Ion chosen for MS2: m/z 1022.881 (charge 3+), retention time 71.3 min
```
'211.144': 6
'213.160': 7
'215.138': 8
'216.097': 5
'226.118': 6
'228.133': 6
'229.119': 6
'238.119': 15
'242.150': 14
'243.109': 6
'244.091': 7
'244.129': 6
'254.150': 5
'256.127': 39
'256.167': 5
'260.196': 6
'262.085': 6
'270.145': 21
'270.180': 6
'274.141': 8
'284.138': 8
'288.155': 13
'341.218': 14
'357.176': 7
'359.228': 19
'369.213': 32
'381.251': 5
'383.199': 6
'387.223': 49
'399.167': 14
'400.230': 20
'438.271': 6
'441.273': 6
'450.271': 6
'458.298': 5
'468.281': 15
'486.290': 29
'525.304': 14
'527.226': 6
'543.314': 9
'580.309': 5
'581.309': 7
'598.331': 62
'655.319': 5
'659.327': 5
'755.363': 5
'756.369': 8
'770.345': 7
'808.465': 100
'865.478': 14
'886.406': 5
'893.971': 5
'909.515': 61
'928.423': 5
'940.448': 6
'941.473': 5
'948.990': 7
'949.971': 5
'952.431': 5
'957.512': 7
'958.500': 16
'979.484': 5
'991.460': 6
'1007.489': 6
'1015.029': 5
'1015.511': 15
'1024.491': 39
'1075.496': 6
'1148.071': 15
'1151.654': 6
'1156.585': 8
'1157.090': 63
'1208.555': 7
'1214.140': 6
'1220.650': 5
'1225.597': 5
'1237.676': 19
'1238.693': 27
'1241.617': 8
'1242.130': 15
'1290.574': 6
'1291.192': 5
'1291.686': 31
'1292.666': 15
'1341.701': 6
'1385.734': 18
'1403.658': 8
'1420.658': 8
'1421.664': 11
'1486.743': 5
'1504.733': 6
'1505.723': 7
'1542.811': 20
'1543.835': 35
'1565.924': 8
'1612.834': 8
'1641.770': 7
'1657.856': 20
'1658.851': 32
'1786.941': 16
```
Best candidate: VSSLVVGLPWDQKDGTFSQITPLPTPQR
Est. probability: 99%
Modified residues: none
Backbone bonds with an ion: 13 of 27
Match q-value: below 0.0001
Order not shown by the fragments: V1-S3, V6-L8, P9-W10, Q12-K13, G15-F17, S18-I20, P22-L23, P24-T25, P26-R28
Assigned peaks: 808.465 y7, 598.331 y5, 909.515 y8, 387.223 b4, 256.127 b3-18, 1658.851 y15+i, 369.213 b4-18, 486.290 b5, 270.145 internal-SSL-18, 1542.811 y14, 400.230 y3, 1657.856 y15, 359.228 a4, 1237.676 y11, 1148.071 y20-17^2, 468.281 b5-18, 242.150 internal-QI, 399.167 internal-PWD, 288.155 internal-SSL, 215.138 internal-IT, 1156.585 y20^2, 274.141 b3, 284.138 internal-PW, 213.160 internal-LV, 948.990 y17-17^2, 581.309 y5-17, 770.345 internal-PWDQKD, 957.512 y17^2, 244.091 internal-DQ, 383.199 y3-17, 527.226 internal-PWDQ, 211.144 internal-LP, 244.129 internal-KD, 226.118 internal-PQ, 270.180 internal-VGL, 1220.650 y11-17, 458.298 a5, 216.097 internal-SQ, 1291.192 y23^2, 256.167 internal-VVG, 949.971 b18-18^2, 655.319 internal-PWDQK, 580.309 y5-18, 1015.029 y18^2

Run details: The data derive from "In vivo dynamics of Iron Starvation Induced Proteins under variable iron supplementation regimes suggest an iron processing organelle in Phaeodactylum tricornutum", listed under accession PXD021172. Sampled organism(s): Phaeodactylum tricornutum. The sample: material: cells. Protein cleavage by trypsin. Instrument = Q Exactive Plus.